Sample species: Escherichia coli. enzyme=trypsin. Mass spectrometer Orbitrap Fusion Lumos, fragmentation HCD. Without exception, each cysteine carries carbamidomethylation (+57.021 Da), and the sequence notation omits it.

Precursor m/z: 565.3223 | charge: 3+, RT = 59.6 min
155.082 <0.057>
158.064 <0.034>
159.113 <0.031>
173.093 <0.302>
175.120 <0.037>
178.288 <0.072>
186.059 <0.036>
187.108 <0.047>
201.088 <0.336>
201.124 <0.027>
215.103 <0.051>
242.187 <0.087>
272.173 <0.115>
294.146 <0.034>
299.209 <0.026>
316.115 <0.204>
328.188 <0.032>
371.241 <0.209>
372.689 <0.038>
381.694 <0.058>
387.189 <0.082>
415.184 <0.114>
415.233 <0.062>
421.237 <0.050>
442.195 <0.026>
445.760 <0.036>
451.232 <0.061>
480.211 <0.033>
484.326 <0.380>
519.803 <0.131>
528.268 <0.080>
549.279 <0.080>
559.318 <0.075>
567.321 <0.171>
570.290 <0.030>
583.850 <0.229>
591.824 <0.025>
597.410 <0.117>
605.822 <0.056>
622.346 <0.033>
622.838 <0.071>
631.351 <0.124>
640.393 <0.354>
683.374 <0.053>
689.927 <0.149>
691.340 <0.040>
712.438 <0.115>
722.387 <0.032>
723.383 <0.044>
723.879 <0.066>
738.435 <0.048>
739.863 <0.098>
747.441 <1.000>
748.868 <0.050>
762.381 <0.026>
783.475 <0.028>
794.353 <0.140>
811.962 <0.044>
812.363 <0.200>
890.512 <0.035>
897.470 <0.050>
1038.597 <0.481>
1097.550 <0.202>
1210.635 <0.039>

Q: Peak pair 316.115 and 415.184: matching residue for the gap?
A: Gap of 99.069 observed, consistent with residue mass 99.068 for valine (V).

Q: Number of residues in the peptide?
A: 16 amino acid residues.

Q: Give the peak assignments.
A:
  175.120 y1 +R
  272.173 y2 +P
  371.241 y3 +V
  484.326 y4 +L
  597.410 y5 +I
  299.209 y5++
  712.438 y6 +D
  783.475 y7 +A
  1038.597 y10 +PGT
  519.803 y10++
  583.850 y11++ +K
  640.393 y12++ +L
  689.927 y13++ +V
  747.441 y14++ +D
  811.962 y15++ +E
  201.088 b2 +AE
  316.115 b3 +D
  415.184 b4 +V
  528.268 b5 +L
  1097.550 b11
  549.279 b11++
  1210.635 b12 +I
  605.822 b12++
  738.435 y14-H2O++
  173.093 a2
  387.189 a4
  559.318 precursor-H2O+++
  155.082 int. PG
  187.108 int. DV-CO
  215.103 int. DV
  242.187 int. LK
  328.188 int. DVL
  442.195 int. PGTAD

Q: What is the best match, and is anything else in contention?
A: AEDVLKPGTADILVPR (very strong, 99%)